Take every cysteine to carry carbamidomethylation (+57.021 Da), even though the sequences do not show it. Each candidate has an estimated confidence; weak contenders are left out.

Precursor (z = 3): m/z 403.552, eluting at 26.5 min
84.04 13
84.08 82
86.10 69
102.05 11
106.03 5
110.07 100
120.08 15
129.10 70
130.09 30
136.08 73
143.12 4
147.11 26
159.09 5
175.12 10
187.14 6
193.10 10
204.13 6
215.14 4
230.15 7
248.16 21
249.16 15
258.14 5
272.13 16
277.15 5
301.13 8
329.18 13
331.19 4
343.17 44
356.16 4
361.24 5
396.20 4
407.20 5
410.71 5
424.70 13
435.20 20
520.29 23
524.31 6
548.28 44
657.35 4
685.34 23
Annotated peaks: 84.08 is imm. K-NH3, 86.10 is imm. L/I, 110.07 is imm. H, 129.10 is y1-H2O, 130.09 is y1-NH3, 136.08 is imm. Y, 147.11 is y1, 187.14 is int IT-CO, 215.14 is int IT, 230.15 is y2-H2O, 248.16 is y2, 249.16 is int YL-CO, 272.13 is b2, 277.15 is int YL, 301.13 is int HY, 331.19 is y5 2+, 343.17 is b5 2+, 361.24 is y3, 407.20 is a3, 424.70 is b6 2+, 435.20 is b3, 520.29 is a4, 524.31 is y4, 548.28 is b4, 657.35 is a5, 685.34 is b5
Ranking: {"RDYLHYITK": "firm"}
Modified residues: none
Chemical formula: C56H85N15O15
Cleavages seen: 7 of 8
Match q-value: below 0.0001
Protein: Small ribosomal subunit protein uS17 N-terminal domain-containing protein (PHATRDRAFT_28562, B7G2U6)

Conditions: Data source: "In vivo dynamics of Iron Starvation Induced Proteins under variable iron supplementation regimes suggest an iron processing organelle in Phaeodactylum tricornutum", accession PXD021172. The sample is from Phaeodactylum tricornutum. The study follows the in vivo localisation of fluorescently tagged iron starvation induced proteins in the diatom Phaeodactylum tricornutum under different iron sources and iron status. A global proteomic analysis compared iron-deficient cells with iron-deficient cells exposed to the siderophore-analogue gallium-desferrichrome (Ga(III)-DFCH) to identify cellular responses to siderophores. Sample conditions: material: cells. The proteins were cleaved with trypsin. Tandem mass spectra were obtained on Q Exactive Plus.